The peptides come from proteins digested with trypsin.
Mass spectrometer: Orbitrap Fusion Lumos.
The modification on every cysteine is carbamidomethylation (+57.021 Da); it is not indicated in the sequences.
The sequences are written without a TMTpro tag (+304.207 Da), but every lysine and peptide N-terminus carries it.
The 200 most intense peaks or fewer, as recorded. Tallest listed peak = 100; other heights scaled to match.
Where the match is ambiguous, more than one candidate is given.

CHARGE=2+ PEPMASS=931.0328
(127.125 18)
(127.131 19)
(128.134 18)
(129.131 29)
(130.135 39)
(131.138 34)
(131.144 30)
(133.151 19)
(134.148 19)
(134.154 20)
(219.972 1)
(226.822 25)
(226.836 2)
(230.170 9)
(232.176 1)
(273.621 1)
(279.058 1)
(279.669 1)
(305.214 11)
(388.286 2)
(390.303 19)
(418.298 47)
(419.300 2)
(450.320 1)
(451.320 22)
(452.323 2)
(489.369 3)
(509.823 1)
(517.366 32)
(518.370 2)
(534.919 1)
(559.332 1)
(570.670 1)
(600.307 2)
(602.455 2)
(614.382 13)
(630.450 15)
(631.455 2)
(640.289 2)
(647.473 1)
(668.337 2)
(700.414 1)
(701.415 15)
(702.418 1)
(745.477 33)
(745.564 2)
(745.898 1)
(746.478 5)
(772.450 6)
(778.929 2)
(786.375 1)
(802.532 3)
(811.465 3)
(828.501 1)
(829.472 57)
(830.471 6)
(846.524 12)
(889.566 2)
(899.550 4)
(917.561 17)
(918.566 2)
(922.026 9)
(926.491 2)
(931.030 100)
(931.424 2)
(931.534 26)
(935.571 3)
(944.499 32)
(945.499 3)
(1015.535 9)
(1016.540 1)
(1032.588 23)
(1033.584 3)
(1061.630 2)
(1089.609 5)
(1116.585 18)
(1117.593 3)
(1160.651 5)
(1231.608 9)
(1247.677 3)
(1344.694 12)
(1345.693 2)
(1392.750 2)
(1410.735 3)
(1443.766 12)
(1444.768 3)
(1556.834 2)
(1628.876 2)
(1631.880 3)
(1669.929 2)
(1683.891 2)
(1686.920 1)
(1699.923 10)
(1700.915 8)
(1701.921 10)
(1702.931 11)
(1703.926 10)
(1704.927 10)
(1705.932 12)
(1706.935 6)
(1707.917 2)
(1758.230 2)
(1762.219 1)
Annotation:
ion	m/z
y1 +K	451.32
y2 +Y	614.38
y3 +S	701.42
y4 +A	772.45
y5 +G	829.47
y6 +N[Deamidated]	944.50
y7 +A	1015.54
y8 +T	1116.59
y9 +D	1231.61
y10 +L	1344.69
y11 +V	1443.77
b1 +I	418.30
b2 +V	517.37
b3 +L	630.45
b4 +D	745.48
b5 +T	846.52
b6 +A	917.56
b7 +N[Deamidated]	1032.59
b8 +G	1089.61
b9 +A	1160.65
b10 +S	1247.68
b11 +Y	1410.74
y5-H2O	811.47
y6-H2O	926.49
b6-H2O	899.55
a1	390.30
a2	489.37
a3	602.46
a6	889.57
precursor-H2O^2	922.03
precursor^2	931.03
intact tag	305.21
tag reporter	127.13
tag reporter	127.13
tag reporter	128.13
tag reporter	129.13
tag reporter	130.14
tag reporter	131.14
tag reporter	131.14
tag reporter	133.15
tag reporter	134.15
tag reporter	134.15
b1 isotope	419.30
y1 isotope	452.32
b2 isotope	518.37
b3 isotope	631.46
y3 isotope	702.42
b4 isotope	746.48
y5 isotope	830.47
b6 isotope	918.57
precursor^2 isotope	931.53
y6 isotope	945.50
y7 isotope	1016.54
b7 isotope	1033.58
y8 isotope	1117.59
y10 isotope	1345.69
y11 isotope	1444.77
Rank 1: IVLDTAN[Deamidated]GASYK
Est. probability: 0.99
Modifications: deamidation on N7
Formula: C71[13C]14H139N15[15N]4O26
Theoretical neutral mass: 1860.0490 Da
Precursor error: +1.1 ppm
Share of listed intensity explained: 83%
Cleavages seen: 11 of 11
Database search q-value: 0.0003
Protein's organism: Bdellovibrio bacteriovorus
Neutral mass: 1860.051 Da